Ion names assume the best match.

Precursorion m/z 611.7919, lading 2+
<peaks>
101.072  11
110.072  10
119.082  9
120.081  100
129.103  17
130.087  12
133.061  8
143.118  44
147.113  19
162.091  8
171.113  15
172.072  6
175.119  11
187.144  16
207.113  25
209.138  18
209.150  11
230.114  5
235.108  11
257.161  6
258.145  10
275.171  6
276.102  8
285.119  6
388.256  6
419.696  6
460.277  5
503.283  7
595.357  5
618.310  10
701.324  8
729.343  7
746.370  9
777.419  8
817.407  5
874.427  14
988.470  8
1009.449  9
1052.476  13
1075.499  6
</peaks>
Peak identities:
  147.113 y1 +K
  275.171 y2 +Q
  388.256 y3 +L
  503.283 y4 +D
  618.310 y5 +D
  746.370 y6 +Q
  817.407 y7 +A
  874.427 y8 +G
  988.470 y9 +N
  1075.499 y10 +S
  235.108 b2 +FS
  129.103 y1-H2O
  130.087 y1-NH3
  257.161 y2-H2O
  258.145 y2-NH3
  729.343 y6-NH3
  207.113 a2
  172.072 int NG
  101.072 imm(Q)
  120.081 imm(F)
Match: FSNGAQDDLQK
Confidence: 0.99
Modified residues: none; Theoretical neutral mass: 1221.5626 Da; Error: +5.4 ppm; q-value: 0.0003; Residues whose order the peaks leave open: none

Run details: Origin (species): Macrostomum lignano. Sample details: strain: DV1; material: tail tissue; extract: deglycosylated. Protein cleavage by trypsin. Spectra from Q Exactive, fragmentation method HCD.